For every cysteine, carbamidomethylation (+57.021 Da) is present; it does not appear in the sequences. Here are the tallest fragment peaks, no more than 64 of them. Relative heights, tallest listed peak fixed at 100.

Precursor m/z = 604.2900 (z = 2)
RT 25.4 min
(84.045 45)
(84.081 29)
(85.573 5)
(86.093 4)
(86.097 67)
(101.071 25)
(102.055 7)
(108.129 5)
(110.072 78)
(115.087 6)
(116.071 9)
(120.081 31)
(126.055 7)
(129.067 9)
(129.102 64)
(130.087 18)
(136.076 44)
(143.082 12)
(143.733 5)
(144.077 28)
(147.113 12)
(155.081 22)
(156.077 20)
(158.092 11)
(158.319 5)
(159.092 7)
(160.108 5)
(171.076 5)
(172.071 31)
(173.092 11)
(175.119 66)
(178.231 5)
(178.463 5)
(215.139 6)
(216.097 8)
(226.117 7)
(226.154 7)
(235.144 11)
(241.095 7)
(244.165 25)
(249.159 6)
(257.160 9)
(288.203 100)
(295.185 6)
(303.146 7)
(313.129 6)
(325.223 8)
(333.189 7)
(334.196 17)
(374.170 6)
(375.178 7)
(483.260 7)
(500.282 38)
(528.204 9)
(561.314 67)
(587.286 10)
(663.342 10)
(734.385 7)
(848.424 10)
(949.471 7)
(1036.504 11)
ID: (+43.01)-QSTNAYPDLR
Estimated confidence: very high, 99%
Runners-up: none found
Modified residues: carbamylation on the N-terminus | Monoisotopic mass: 1206.5629 Da | Precursor mass error: +2.1 ppm | Protein: Vitamin K-dependent protein S (PROS1, P07225) | Organism: Homo sapiens | Residues whose order the peaks leave open: P7-D8
Matched peaks:
ion	m/z
y(1)	175.119
y(2)	288.203
y(4)	500.282
y(5)	663.342
y(6)	734.385
y(7)	848.424
y(8)	949.471
y(9)	1036.504
b(1)	172.071
y(1)-NH3	158.092
y(4)-NH3	483.260
b(2)-H2O	241.095
b(5)-NH3	528.204
a(1)	144.077
int TN	216.097
imm Q-NH3	84.045
imm L/I	86.097
imm Q	101.071
imm Y	136.076

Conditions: The biological source of the sample is Homo sapiens. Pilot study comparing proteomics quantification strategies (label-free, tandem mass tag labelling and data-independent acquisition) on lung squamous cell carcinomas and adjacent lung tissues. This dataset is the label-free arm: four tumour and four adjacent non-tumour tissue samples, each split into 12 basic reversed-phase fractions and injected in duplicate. Sample details: material: lung tissue; clinical group: adjacent non-tumor lung; method: label-free LC-MS/MS, Q Exactive, basic reversed-phase fractionation; fraction: bRPLC fraction 02. Proteolysis: trypsin. The fragmentation method was HCD.